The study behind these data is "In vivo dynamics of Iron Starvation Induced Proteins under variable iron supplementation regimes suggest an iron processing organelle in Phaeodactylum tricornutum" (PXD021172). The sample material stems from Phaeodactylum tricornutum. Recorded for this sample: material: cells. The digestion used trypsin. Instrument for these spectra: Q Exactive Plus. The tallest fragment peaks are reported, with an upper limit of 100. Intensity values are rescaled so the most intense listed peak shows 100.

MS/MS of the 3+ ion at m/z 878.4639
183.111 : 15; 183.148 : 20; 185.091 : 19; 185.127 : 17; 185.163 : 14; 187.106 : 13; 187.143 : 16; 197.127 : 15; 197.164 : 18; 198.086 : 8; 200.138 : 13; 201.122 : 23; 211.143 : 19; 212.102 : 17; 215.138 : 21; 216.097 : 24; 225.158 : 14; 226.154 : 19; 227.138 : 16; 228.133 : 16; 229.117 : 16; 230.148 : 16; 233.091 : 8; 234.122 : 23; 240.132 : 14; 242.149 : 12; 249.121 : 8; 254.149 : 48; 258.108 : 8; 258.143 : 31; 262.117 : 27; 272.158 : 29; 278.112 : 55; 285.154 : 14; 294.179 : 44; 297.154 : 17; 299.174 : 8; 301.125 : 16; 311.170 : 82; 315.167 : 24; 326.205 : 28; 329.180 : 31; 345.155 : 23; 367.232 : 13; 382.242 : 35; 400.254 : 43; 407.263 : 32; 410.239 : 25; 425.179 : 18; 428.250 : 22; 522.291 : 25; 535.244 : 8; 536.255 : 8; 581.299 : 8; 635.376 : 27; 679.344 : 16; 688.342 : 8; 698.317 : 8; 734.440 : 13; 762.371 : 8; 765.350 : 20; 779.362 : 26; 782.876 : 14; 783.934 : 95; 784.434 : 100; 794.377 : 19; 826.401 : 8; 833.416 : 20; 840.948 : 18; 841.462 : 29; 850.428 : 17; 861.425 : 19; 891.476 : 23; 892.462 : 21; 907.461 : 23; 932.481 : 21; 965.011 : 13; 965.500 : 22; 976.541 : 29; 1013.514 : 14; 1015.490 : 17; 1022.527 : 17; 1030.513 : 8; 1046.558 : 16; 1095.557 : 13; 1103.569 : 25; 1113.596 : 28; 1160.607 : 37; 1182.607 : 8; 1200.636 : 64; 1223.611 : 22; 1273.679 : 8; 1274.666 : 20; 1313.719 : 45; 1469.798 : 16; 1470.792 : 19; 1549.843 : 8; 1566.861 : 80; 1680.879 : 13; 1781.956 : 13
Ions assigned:
- 784.434: y14^2+ isotope
- 783.934: y14^2+
- 311.170: b4-18
- 1566.861: y14
- 1200.636: y10
- 254.149: b3-18
- 1313.719: y11
- 294.179: y2
- 400.254: a5
- 407.263: y3
- 258.143: int TGV
- 329.180: b4
- 272.158: b3
- 976.541: y8
- 1113.596: y9
- 635.376: y5
- 522.291: y4
- 410.239: b5-18
- 1103.569: y19^2+
- 891.476: y16^2+
- 428.250: b5
- 1223.611: y22-17^2+
- 1470.792: y13 isotope
- 425.179: int YNF
- 840.948: y15^2+
- 1469.798: y13
- 1013.514: y18-17^2+
- 240.132: int TGV-18
- 1781.956: y16
- 1680.879: y15
- 734.440: y6
- 965.011: y17^2+
- 367.232: int PGVI
- 1549.843: y14-17
- 1182.607: y10-18
- 688.342: b7-17
Best candidate: GLTGVYNFTNPGVISHNQVLDLFK
Match probability: 99%
Modified residues: none
Explained intensity: 50%
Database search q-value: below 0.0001
Protein's organism: Phaeodactylum tricornutum
Observed mass: 2632.370 Da
Residues whose order the peaks leave open: G1-T3, Y6-N7, G12-V13, N17-Q18, F23-K24